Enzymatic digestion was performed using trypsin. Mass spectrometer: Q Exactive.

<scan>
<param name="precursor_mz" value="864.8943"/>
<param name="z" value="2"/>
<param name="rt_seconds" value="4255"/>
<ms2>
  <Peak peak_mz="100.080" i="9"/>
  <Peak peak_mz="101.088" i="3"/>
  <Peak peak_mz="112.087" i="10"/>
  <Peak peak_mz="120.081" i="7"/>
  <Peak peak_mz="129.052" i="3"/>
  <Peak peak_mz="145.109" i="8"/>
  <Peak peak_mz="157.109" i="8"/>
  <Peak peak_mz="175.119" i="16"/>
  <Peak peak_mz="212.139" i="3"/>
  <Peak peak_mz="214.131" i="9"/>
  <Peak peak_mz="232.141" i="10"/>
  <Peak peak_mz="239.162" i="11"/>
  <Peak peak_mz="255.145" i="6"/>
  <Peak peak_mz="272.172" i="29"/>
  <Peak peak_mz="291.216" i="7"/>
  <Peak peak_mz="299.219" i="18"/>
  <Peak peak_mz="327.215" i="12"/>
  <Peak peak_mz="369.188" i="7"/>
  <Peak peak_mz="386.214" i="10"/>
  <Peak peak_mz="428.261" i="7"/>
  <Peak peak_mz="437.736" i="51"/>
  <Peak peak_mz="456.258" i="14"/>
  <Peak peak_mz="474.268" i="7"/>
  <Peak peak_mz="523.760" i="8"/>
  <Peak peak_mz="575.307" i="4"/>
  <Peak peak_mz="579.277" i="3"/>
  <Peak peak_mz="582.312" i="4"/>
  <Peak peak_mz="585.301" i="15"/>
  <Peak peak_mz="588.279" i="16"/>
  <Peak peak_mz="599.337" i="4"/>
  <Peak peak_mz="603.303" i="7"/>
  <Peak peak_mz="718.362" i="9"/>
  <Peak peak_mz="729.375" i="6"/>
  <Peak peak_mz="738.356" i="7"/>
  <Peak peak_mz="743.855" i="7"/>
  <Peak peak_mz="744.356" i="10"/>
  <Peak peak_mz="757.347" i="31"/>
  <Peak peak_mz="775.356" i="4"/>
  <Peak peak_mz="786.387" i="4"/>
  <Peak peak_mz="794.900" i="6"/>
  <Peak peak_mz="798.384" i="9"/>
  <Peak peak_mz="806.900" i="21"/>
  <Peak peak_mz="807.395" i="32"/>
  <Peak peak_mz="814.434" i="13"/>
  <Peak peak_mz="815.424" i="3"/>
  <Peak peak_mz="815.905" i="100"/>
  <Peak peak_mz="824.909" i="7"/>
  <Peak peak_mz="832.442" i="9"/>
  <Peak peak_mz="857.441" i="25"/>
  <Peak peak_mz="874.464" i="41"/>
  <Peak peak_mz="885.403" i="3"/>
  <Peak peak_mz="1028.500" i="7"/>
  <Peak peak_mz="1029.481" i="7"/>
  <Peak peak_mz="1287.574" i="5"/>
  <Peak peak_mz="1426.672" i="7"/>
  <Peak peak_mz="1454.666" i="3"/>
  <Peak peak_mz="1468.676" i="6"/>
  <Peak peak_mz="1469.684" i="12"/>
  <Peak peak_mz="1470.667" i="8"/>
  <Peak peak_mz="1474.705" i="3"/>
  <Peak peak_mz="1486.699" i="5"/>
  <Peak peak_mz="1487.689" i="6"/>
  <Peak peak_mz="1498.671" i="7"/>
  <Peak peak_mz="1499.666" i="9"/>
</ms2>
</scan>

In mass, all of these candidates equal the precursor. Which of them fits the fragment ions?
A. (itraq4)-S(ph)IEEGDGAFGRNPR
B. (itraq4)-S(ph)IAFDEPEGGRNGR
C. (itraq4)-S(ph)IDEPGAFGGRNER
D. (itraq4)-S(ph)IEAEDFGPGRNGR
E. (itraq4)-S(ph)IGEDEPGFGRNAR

(itraq4)-S(ph)IEEGDGAFGRNPR, choice A. Matched b and y ions per candidate: 8 for A, 2 for B, 1 for C, 3 for D and 3 for E.

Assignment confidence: 99%
Peak annotations:
| m/z | ion |
|---|---|
| 175.119 | y1 |
| 272.172 | y2 |
| 386.214 | y3 |
| 599.337 | y5 |
| 874.464 | y8 |
| 437.736 | y8(2+) |
| 523.760 | y10(2+) |
| 588.279 | y11(2+) |
| 157.109 | y1-H2O |
| 255.145 | y2-NH3 |
| 369.188 | y3-NH3 |
| 582.312 | y5-NH3 |
| 729.375 | y6-NH3 |
| 857.441 | y8-NH3 |
| 1028.500 | y10-H2O |
| 1029.481 | y10-NH3 |
| 579.277 | y11-H2O(2+) |
| 1287.574 | y12-NH3 |
| 327.215 | b2-H3PO4 |
| 456.258 | b3-H3PO4 |
| 585.301 | b4-H3PO4 |
| 757.347 | b6-H3PO4 |
| 885.403 | b8-H3PO4 |
| 815.905 | precursor-H3PO4(2+) |
| 214.131 | int GR |
| 112.087 | Imm-R-NH3 |
| 120.081 | Imm-F |
| 145.109 | tag ion |